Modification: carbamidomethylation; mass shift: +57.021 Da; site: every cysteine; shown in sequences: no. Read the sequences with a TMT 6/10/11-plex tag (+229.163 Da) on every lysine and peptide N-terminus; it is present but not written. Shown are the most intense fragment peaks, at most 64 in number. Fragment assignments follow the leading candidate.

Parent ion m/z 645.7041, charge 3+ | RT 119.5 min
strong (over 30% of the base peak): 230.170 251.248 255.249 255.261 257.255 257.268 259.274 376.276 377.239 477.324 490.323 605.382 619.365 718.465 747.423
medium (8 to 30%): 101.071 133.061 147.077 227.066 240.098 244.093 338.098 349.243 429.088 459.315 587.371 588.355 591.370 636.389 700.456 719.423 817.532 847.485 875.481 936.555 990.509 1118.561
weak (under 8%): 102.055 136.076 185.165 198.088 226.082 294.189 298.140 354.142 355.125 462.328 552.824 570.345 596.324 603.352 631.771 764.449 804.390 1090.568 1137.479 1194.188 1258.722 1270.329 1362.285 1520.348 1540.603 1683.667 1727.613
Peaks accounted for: 376.28 (y1+ +K) | 477.32 (y2+ +T) | 377.24 (b1+ +F) | 490.32 (b2+ +L) | 619.37 (b3+ +E) | 747.42 (b4+ +Q) | 875.48 (b5+ +Q) | 459.32 (y2-H2O+) | 588.36 (y3-H2O+) | 349.24 (a1+) | 462.33 (a2+) | 591.37 (a3+) | 847.49 (a5+) | 101.07 (Q immonium) | 102.06 (E immonium) | 230.17 (cleaved tag)
Proposed peptide: FLEQQNQVLETK
P(correct): 0.99
Modified residues: only the fixed ones; Formula: C81[13C]8H145N19[15N]2O26; Theoretical neutral mass: 1934.0879 Da; Precursor error: +1.3 ppm; Intensity explained: 44%; Bond coverage: 7 of 11; Precursor neutral mass: 1934.090 Da

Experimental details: Species sampled: Cyprinodon variegatus. Sample conditions: run type: fraction series; material: liver; sex: male; TMT mix: 5 ethinyl estradiol 100 ng/L pools and 5 solvent control (DMSO) pools; time: 7 days exposure. The proteins had been digested by trypsin. Instrument for these spectra: LTQ Orbitrap Elite.